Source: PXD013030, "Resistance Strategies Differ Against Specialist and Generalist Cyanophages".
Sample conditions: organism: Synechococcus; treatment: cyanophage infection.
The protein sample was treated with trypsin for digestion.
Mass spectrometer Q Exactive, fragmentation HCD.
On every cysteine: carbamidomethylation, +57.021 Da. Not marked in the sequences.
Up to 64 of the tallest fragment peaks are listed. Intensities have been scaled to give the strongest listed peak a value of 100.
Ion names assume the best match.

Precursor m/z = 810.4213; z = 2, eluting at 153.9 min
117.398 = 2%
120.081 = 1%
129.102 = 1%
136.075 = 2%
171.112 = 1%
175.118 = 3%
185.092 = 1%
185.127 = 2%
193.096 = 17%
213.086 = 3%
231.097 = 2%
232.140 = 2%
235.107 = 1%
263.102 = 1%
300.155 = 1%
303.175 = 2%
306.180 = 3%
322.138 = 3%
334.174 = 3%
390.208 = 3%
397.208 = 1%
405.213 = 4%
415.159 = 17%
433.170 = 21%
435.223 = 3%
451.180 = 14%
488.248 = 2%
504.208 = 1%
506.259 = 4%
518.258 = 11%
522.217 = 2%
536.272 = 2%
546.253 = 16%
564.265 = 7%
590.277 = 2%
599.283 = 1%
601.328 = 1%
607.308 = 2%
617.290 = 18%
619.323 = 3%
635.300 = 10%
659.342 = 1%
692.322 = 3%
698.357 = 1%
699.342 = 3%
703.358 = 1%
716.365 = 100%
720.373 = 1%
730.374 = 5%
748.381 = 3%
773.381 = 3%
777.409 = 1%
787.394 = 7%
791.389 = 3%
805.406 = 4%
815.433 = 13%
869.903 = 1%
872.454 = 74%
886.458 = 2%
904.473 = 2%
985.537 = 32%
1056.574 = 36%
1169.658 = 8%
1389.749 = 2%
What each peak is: none made
Sequence: unknown